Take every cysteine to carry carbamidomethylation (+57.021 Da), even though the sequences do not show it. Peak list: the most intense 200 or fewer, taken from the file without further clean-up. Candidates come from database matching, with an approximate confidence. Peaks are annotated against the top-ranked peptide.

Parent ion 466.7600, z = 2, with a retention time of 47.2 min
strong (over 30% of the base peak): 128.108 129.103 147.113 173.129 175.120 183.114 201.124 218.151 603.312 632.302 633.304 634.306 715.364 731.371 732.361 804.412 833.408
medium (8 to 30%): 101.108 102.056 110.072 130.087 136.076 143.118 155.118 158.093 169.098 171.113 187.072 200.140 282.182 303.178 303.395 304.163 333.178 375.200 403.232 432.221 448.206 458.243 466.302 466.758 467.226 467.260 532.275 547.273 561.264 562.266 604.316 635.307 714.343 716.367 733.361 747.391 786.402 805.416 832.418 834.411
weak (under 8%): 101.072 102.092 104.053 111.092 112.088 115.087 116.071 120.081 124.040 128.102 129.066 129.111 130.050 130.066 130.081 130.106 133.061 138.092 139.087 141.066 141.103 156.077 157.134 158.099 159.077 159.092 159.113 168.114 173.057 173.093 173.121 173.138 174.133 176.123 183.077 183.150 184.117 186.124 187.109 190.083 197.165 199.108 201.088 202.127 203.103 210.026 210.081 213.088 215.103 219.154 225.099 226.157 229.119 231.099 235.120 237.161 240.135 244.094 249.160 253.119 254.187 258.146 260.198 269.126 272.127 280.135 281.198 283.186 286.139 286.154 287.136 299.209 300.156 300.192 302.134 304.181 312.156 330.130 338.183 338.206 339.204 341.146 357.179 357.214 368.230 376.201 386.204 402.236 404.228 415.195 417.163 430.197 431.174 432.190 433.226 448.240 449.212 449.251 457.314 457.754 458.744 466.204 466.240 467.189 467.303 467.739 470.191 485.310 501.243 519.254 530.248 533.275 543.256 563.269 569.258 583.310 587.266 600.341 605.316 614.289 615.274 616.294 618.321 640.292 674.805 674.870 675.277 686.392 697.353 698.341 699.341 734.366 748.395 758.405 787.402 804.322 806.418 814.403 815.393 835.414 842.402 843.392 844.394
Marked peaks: 101.108 -> a1, 129.103 -> y1-18, 130.087 -> y1-17, 147.113 -> y1, 168.114 -> b2-18, 169.098 -> b2-17, 186.124 -> b2, 200.140 -> y2-18, 201.124 -> y2-17, 202.127 -> y2-17+i, 218.151 -> y2, 219.154 -> y2+i, 240.135 -> int. GLS-18, 258.146 -> int. GLS, 281.198 -> b3-18, 282.182 -> b3-17, 283.186 -> b3-17+i, 299.209 -> b3, 300.192 -> int. LSV, 302.134 -> int. SVD, 330.130 -> int. VDD, 333.178 -> y3, 357.214 -> int. GLSV, 368.230 -> b4-18, 417.163 -> int. SVDD, 430.197 -> y4-18, 431.174 -> y4-17, 448.206 -> y4, 449.212 -> y4+i, 457.314 -> a5, 457.754 -> prec-18(2+), 458.243 -> prec-17(2+), 458.744 -> prec-17(2+)+i, 466.758 -> prec(2+), 467.260 -> prec(2+)+i, 485.310 -> b5, 530.248 -> y5-17, 547.273 -> y5, 583.310 -> b6-17, 600.341 -> b6, 616.294 -> y6-18, 697.353 -> b7-18, 698.341 -> b7-17, 699.341 -> b7-17+i, 715.364 -> b7, 716.367 -> b7+i, 747.391 -> y7, 748.395 -> y7+i, 758.405 -> a8, 786.402 -> b8, 787.402 -> b8+i, 804.412 -> y8, 805.416 -> y8+i, 806.418 -> y8+2i
Proposed peptide: KGLSVDDAK
Confidence: 99%
Mods: none
Chemical formula: C39H69N11O15
Calculated monoisotopic mass: 931.4975 Da
Precursor mass error: +8.6 ppm
Matched intensity: 36%
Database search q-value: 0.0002
Source protein: Acyl-CoA binding protein 5 (Acbp5, Q9VSP9)
Residues: 59-67
Precursor neutral mass: 931.505 Da

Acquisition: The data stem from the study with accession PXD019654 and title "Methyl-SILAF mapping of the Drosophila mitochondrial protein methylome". The sample originates from Drosophila melanogaster. Proteins were digested with trypsin. Method used for fragmentation: HCD.